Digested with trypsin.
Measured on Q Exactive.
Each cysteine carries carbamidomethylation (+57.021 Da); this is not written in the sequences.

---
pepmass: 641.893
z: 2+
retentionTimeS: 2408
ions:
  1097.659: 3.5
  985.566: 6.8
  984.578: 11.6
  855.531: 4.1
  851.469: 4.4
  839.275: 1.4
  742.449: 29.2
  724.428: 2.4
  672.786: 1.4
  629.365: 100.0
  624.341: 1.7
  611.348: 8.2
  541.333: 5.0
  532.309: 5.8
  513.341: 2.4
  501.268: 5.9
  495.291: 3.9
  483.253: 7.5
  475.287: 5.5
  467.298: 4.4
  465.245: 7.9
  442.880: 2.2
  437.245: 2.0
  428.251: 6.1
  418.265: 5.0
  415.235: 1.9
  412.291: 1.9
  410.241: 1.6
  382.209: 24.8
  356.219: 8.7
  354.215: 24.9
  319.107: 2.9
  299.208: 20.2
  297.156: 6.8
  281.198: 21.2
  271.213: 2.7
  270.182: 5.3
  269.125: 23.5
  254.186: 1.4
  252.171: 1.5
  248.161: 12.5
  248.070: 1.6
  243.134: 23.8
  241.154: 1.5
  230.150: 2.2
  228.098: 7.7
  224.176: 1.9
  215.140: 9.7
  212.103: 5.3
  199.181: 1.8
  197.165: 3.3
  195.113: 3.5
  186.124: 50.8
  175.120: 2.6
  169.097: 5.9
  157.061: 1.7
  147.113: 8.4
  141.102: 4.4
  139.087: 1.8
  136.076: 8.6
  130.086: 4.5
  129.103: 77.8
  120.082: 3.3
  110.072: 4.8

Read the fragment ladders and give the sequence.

A neutral mass of 1281.771 Da follows from the precursor at m/z 641.893 with charge 2+.

The y ladder begins at 19.018 (water plus a proton) and is read from the C-terminus:
y1 147.113: +128.095 = K
y2 248.161: +101.048 = T
y4 418.265: +170.104 = a mass that would fit A + V, or G + L/I
y5 475.287: +57.022 = G
y6 532.309: +57.022 = G
y7 629.365: +97.056 = P
y8 742.449: +113.084 = L/I
y9 855.531: +113.082 = L/I
y10 984.578: +129.047 = E
y11 1097.659: +113.081 = L/I
From the last y ion up to MH+: 185.12 = a mass that would fit G + K

The b series goes from the N-terminus, and its starting value is a proton (1.007):
b2 186.124: +185.117 = a mass that would fit G + K
b3 299.208: +113.084 = L/I
b4 428.251: +129.043 = E
b5 541.333: +113.082 = L/I

Together the steps give [185.117]LELLPGG[170.104]TK, with each open stretch written as its mass. L is written for L/I.

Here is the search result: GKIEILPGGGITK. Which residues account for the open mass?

185.117: GK, 185.116 by calculation
170.104: GI, 170.106 by calculation
Calculated mass 1281.766 Da; observed 1281.771 Da.

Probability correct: 99%
Interpreted peaks: y7 at 629.365, y1-H2O at 129.103, b2 at 186.124, y8 at 742.449, int. PGGGI at 382.209, int. IE at 243.134, int. PGGG at 269.125, b3-H2O at 281.198, b3 at 299.208, y2 at 248.161, y10 at 984.578, int. IT at 215.140, int. IEI at 356.219, y1 at 147.113, y7-H2O at 611.348, b4 at 428.251, b2-NH3 at 169.097, y6 at 532.309, y5 at 475.287, int. PGG at 212.103, y4 at 418.265, b5 at 541.333, y1-NH3 at 130.086, y9 at 855.531, y11 at 1097.659, a3 at 271.213, a5 at 513.341, y2-H2O at 230.150, b4-H2O at 410.241